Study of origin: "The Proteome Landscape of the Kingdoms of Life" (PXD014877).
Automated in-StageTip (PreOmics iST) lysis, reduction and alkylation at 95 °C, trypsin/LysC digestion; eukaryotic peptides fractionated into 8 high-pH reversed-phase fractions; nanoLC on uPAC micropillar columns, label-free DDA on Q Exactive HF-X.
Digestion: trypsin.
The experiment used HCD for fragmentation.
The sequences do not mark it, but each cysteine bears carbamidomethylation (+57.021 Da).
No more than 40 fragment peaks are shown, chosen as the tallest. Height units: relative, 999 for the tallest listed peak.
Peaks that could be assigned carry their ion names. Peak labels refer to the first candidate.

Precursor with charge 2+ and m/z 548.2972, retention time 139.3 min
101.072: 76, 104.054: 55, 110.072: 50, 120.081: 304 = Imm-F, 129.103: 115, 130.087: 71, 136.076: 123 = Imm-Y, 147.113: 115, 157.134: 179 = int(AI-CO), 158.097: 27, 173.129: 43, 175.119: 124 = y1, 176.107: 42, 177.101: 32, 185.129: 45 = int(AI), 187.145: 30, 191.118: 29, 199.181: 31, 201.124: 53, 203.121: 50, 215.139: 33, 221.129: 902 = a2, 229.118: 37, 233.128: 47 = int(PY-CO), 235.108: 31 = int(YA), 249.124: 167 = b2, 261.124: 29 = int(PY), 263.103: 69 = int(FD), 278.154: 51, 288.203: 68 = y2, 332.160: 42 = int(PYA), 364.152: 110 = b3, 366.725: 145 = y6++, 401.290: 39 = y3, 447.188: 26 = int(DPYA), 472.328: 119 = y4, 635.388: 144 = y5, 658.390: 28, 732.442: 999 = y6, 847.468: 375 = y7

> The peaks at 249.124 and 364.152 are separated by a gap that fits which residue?
That is a gap of 115.028, so it matches aspartate (D) (residue mass 115.027).

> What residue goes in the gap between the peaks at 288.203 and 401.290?
Observed 113.087, residue mass 113.084, matched to leucine or isoleucine (L/I).

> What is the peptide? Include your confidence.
{"TFDPYAIIR": 0.99}

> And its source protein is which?
KRR1 small subunit processome component (RCJMB04_11h12, Q5ZKE0, Gallus gallus), residues 102 to 110; the same sequence is also encoded elsewhere (other genes: 1).